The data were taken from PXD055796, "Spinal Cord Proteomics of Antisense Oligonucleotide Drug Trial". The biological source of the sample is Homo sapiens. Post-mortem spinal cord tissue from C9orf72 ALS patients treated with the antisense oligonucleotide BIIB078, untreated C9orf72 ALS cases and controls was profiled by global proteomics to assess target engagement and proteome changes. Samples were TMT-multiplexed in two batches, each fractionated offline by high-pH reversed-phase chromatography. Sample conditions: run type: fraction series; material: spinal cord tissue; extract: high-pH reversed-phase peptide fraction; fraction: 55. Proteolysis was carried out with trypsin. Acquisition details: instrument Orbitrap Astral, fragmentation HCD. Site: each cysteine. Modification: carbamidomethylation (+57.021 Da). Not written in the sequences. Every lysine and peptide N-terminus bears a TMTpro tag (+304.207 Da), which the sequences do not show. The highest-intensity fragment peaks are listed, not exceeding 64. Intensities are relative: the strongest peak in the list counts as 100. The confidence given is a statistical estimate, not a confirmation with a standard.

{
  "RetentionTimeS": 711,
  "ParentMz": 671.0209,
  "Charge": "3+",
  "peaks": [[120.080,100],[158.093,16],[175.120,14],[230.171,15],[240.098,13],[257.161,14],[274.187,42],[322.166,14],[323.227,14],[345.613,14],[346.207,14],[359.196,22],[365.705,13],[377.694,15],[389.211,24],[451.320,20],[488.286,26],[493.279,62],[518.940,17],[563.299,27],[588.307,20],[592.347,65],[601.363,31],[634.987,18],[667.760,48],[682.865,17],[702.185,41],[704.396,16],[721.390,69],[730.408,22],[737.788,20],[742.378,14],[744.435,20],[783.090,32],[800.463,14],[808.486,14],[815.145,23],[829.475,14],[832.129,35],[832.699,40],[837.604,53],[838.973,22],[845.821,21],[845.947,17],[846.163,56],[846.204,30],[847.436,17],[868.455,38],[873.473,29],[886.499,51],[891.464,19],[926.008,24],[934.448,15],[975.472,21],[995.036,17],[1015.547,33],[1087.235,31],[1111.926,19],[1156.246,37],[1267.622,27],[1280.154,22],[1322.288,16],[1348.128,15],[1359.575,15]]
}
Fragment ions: 120.08 (imm(F)); 158.09 (y1-NH3); 175.12 (y1); 257.16 (y2-NH3); 274.19 (y2); 365.71 (y6^2+); 389.21 (y3); 488.29 (y4); 493.28 (b2); 563.30 (y10-H2O^2+); 592.35 (b3); 601.36 (y5); 721.39 (b4); 730.41 (y6); 829.48 (y7); 868.46 (b5); 886.50 (y8); 1015.55 (y9)
Best hit: GMVEFQEGVELVDVR
Conf.: high, 99%
Mods: only the fixed ones | Matched intensity: 39% | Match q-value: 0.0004 | Protein's organism: Homo sapiens | Measured neutral mass: 2010.041 Da | Order not shown by the fragments: G1-M2